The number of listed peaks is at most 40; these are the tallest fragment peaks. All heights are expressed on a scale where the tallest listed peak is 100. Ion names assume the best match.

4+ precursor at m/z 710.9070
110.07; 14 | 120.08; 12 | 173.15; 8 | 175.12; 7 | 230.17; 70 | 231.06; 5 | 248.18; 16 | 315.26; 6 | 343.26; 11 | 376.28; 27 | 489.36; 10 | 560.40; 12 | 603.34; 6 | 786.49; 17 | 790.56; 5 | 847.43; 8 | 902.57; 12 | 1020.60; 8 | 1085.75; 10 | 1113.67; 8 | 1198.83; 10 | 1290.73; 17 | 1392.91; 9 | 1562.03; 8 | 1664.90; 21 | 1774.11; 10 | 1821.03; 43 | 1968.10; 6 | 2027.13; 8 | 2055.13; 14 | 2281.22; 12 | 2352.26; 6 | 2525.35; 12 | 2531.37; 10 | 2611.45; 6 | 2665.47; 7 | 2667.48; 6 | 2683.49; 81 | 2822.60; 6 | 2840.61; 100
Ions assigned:
- y1 +K(+229.16), 376.28
- y2 +L, 489.36
- y3 +A, 560.40
- y5 +PE, 786.49
- y7 +FS, 1020.60
- b1 +(+229.16)-L, 343.26
- b3 +ME, 603.34
- b9, 1821.03
- b10 +F, 1968.10
- b11 +S, 2055.13
- b13 +PE, 2281.22
- b14 +A, 2352.26
- a1, 315.26
- a11, 2027.13
- precursor, 2840.61
- immonium F, 120.08
- intact tag, 230.17
Putative IDs:
1) (+229.16)-LMEVC(+57.02)K(+229.16)EK(+229.16)DFSPEALK(+229.16) (prob. 0.99)
Modified residues: a TMT 6/10/11-plex tag on the N-terminus, carbamidomethylation on C5, a TMT 6/10/11-plex tag on K6, a TMT 6/10/11-plex tag on K8 and a TMT 6/10/11-plex tag on K16
Molecular formula: C116[13C]16H218N24[15N]4O35S2
Calculated monoisotopic mass: 2839.5999 Da
Mass error: -0.4 ppm
Cleavages seen: 8 of 15
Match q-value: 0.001
Source protein: Eukaryotic translation initiation factor 3 subunit H (EIF3H, O15372)
Location: 173-188
Organism: Homo sapiens
Order not fixed by the main ion series: M2-E3, V4-D9, P12-E13

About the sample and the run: The origin of the sample is Homo sapiens. Recorded for this sample: strain: iPSC line with NKX2-1 GFP and SFTPC tdTomato reporters; material: iPSC-derived alveolar epithelial type 2 cells; genotype: doxycycline-inducible KRAS G12D in AAVS1; extract: whole proteome; tmt mix: doxycycline vs vehicle. enzyme=trypsin. Acquisition instrument: Q Exactive HF-X. The software merged each recognised isotope cluster into one peak at charge 1.